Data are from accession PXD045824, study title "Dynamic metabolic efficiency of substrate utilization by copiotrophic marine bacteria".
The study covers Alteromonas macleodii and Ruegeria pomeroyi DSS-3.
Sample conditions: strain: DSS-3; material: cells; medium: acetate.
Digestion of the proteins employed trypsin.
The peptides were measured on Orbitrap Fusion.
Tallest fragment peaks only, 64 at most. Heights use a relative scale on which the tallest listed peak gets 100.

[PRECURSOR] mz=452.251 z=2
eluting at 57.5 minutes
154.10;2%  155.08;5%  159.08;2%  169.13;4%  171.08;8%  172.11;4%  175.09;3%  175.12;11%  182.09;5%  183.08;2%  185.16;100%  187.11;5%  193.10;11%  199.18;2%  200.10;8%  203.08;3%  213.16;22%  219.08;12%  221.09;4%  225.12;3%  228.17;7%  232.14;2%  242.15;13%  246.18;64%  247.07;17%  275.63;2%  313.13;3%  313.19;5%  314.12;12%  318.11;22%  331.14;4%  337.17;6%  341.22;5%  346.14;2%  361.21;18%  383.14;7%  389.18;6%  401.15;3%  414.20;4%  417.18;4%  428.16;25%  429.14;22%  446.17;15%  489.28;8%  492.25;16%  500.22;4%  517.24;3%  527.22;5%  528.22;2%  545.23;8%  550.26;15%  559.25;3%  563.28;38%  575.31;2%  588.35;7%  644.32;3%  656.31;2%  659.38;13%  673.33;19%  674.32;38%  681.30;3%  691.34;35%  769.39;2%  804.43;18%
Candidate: VLQAMDVK (very strong)
PTMs: none
Chemical formula: C39H70N10O12S
Intensity explained: 68%
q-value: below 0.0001
Protein's organism: Ruegeria pomeroyi
Neutral mass: 902.487 Da
Peak annotations: 172.11 int QA-CO; 175.09 int AM-CO; 185.16 a(2)+; 200.10 int QA; 203.08 int AM; 213.16 b(2)+; 219.08 int MD-CO; 228.17 y(2)-H2O+; 242.15 int LQ; 246.18 y(2)+; 247.07 int MD; 313.19 int LQA; 318.11 int AMD; 331.14 int QAM; 337.17 y(6)-H2O++; 341.22 b(3)+; 346.14 int MDV; 361.21 y(3)+; 417.18 int AMDV; 446.17 int QAMD; 492.25 y(4)+; 563.28 y(5)+; 673.33 y(6)-H2O+; 674.32 y(6)-NH3+; 691.34 y(6)+; 804.43 y(7)+